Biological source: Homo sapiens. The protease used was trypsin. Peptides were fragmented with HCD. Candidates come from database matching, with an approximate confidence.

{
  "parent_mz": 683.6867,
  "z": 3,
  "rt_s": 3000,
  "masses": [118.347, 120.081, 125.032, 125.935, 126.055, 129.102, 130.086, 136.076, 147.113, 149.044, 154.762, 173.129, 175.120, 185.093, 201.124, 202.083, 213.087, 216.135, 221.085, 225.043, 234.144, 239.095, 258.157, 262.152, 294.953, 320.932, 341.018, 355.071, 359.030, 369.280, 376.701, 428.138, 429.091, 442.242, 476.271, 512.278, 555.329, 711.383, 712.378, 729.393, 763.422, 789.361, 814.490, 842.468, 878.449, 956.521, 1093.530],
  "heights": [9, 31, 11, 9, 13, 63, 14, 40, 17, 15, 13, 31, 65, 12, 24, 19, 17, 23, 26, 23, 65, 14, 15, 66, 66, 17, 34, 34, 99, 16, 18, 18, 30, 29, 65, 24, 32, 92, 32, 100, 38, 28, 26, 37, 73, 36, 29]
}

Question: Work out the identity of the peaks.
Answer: 729.393 is b(7) | 711.383 is b(7)-H2O | 878.449 is y(8) | 234.144 is y(2) | 476.271 is y(4) | 129.102 is y(1)-H2O | 763.422 is y(7) | 842.468 is b(8) | 956.521 is b(9) | 555.329 is b(5) | 173.129 is int(SL-CO) | 1093.530 is y(10) | 442.242 is b(4) | 201.124 is int(SL) | 216.135 is y(2)-H2O | 202.083 is int(NS) | 147.113 is y(1) | 258.157 is b(2) | 130.086 is y(1)-NH3 | 185.093 is int(PS)

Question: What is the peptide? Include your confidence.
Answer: RTPSLSSLNSQDSSIEISK [confident]

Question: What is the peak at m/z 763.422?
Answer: m/z 763.422 represents y(7), namely the last 7 residues (SSIEISK), charge 1+.

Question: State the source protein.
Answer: Kinase D-interacting substrate of 220 kDa (KIDINS220, Q9ULH0), residues 1356 to 1374.

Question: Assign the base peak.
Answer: m/z 729.393 is identified as b(7), representing the first 7 residues (RTPSLSS), charge 1+.

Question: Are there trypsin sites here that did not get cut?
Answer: The count is 1, after R1.